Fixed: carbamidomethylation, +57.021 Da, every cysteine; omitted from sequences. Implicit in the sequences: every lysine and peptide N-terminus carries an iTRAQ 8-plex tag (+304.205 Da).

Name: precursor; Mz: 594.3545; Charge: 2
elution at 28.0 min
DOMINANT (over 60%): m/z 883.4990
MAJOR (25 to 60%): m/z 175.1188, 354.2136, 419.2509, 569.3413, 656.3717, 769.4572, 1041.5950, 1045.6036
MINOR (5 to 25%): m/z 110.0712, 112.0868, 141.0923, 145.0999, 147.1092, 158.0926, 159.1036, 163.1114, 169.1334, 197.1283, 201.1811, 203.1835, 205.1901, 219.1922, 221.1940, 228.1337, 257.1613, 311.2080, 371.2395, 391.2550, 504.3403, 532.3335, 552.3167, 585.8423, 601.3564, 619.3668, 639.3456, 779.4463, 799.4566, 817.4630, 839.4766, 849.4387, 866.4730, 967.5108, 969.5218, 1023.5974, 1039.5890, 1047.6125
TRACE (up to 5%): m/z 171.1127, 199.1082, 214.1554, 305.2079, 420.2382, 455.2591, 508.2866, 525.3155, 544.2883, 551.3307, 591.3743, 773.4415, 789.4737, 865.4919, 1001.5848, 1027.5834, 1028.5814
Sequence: NLSPTPVR (secure, 99%)
Modified residues: only the fixed ones; Formula: C45[13C]7H90N15[15N]O15; Calculated mass: 1186.6977 Da; Precursor mass error: -2.7 ppm; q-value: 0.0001; Protein match: PPFIA binding protein 1 (PPFIBP1, A0A452G678); Precursor neutral mass: 1186.694 Da; Order not shown by the fragments: P4-T5, P6-V7
Identified fragments:
ion	m/z
immonium R-NH3	112.0868
y(1)-NH3	158.0926
PV-CO internal	169.1334
PT-CO internal	171.1127
y(1)	175.1188
PV internal	197.1283
PT internal	199.1082
y(4)-NH3²⁺	228.1337
y(2)-NH3	257.1613
y(3)-NH3	354.2136
y(3)	371.2395
a(1)	391.2550
b(1)	419.2509
y(4)-NH3	455.2591
a(2)	504.3403
b(2)	532.3335
y(5)-H2O	551.3307
y(5)-NH3	552.3167
y(5)	569.3413
p-NH3²⁺	585.8423
a(3)	591.3743
b(3)-H2O	601.3564
b(3)	619.3668
y(6)-NH3	639.3456
y(6)	656.3717
y(7)	769.4572
a(5)	789.4737
b(5)-H2O	799.4566
b(5)	817.4630

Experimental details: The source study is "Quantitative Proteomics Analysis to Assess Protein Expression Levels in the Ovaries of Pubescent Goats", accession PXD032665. The analysed material came from Capra hircus. Experimental condition: strain: Anhui white goat; material: ovary; itraq mix: prepubertal and pubertal ovaries. Protein cleavage by trypsin. Instrument for these spectra: Q Exactive HF.